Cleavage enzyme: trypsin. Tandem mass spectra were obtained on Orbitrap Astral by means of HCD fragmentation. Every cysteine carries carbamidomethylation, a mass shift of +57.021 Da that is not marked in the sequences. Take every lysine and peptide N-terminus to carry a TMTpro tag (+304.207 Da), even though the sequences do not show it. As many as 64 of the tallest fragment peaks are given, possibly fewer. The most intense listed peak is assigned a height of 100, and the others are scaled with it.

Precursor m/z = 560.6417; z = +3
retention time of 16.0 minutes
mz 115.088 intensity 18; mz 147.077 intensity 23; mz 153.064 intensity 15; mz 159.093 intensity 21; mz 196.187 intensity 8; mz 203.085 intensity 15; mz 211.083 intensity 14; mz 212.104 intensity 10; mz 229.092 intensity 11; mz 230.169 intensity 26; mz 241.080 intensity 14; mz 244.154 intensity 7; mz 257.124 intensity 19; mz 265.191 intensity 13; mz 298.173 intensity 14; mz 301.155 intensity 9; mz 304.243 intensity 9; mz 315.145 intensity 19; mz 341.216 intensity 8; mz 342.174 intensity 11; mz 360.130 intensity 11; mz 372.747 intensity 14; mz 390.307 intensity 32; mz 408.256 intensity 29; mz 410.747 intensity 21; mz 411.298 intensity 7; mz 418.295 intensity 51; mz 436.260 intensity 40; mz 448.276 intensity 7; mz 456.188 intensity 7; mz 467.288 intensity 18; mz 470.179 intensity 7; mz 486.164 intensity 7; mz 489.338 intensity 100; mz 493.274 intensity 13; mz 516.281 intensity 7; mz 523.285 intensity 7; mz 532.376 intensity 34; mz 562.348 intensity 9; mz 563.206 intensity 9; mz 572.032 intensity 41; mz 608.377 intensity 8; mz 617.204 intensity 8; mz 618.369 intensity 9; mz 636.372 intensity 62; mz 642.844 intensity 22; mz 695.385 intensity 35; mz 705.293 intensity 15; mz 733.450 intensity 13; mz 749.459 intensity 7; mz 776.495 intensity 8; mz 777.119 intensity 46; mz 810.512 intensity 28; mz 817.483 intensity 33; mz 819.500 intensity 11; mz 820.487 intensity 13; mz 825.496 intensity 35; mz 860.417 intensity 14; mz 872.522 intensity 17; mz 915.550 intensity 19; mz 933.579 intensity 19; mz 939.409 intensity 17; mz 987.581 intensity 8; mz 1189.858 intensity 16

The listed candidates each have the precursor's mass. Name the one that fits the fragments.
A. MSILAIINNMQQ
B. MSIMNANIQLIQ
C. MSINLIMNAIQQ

MSILAIINNMQQ, choice A.

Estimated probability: 0.99
Fragment ions:
y1: 147.077
y2-H2O: 257.124
int IIN: 341.216
a1: 408.256
int ILAI: 411.298
b1: 436.260
b2: 523.285
a3: 608.377
b3-H2O: 618.369
b3: 636.372
b4: 749.459
b5: 820.487
y7: 860.417
b6-H2O: 915.550
b6: 933.579